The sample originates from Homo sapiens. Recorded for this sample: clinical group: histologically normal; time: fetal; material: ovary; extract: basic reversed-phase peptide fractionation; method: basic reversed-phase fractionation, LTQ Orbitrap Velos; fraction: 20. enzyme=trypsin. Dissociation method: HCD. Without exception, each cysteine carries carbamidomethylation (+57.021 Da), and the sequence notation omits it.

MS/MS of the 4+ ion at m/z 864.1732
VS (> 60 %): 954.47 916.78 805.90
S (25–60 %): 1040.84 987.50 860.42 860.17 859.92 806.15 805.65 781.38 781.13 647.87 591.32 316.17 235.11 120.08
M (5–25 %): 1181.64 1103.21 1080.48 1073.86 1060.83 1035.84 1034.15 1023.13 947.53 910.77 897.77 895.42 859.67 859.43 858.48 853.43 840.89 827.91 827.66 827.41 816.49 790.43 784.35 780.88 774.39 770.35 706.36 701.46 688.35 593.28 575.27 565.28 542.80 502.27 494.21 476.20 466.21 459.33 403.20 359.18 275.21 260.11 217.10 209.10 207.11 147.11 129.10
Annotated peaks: 120.08 -> immonium F, 129.10 -> y1-H2O, 147.11 -> y1, 207.11 -> a2, 217.10 -> b2-H2O, 235.11 -> b2, 260.11 -> int(VC), 275.21 -> y2, 316.17 -> b3-H2O, 359.18 -> int(VCV), 459.33 -> y4, 466.21 -> a4, 476.20 -> b4-H2O, 494.21 -> b4, 542.80 -> y9^2+, 565.28 -> a5, 575.27 -> b5-H2O, 591.32 -> y10^2+, 593.28 -> b5, 647.87 -> y11^2+, 688.35 -> b6-H2O, 701.46 -> y6, 706.36 -> b6, 780.88 -> y27^4+, 781.13 -> y27^4+ isotope, 781.38 -> y27^4+ 2nd isotope, 790.43 -> y14^2+, 805.65 -> y28^4+, 805.90 -> y28^4+ isotope, 806.15 -> y28^4+ 2nd isotope, 816.49 -> y7, 827.41 -> y29^4+, 827.66 -> y29^4+ isotope, 827.91 -> y29^4+ 2nd isotope, 859.43 -> y22^3+, 859.67 -> prec-H2O^4+, 859.92 -> prec-NH3^4+, 860.17 -> prec-NH3^4+ isotope, 860.42 -> prec-NH3^4+ 2nd isotope, 897.77 -> y23^3+, 916.78 -> y24^3+, 947.53 -> y8, 954.47 -> y25^3+, 987.50 -> y26^3+, 1040.84 -> y27^3+, 1073.86 -> y28^3+, 1080.48 -> b19^2+, 1181.64 -> y10
Likeliest peptide: FSVCVLGDQQHCDEAKAVDIPHMDIEALKK, probability 0.99
Monoisotopic mass: 3452.6527 Da | Mass error: +3.2 ppm | Backbone bonds with an ion: 18 of 29 | Protein: Large ribosomal subunit protein uL1 (RPL10A, P62906) | Residues: 63-92 | Precursor neutral mass: 3452.664 Da